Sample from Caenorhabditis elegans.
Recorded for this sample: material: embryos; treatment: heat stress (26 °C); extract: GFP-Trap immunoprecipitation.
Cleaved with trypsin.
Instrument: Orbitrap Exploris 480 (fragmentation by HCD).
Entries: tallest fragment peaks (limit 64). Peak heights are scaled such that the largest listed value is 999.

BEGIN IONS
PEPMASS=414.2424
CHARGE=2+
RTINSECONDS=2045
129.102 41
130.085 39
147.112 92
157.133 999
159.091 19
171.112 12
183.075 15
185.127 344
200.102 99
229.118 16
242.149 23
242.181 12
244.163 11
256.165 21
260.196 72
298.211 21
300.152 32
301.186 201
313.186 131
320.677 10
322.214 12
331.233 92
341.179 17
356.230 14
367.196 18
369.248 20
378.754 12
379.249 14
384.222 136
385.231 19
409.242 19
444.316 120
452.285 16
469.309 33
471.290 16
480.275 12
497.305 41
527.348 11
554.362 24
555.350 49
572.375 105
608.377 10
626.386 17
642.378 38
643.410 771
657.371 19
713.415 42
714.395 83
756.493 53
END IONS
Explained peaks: 147.112 is y1 | 244.163 is y2 | 301.186 is y3 | 471.290 is y5 | 657.371 is y6 | 714.395 is y7 | 171.112 is b2 | 129.102 is y1-H2O | 130.085 is y1-NH3 | 320.677 is y6-NH3++ | 159.091 is imm W
Rank 1: LGWAVGPK
Conf.: good, 90%
Lower-ranked matches: none in contention
Calculated monoisotopic mass: 826.4701 Da
Precursor mass error: +0.1 ppm
Bond coverage: 6 of 7
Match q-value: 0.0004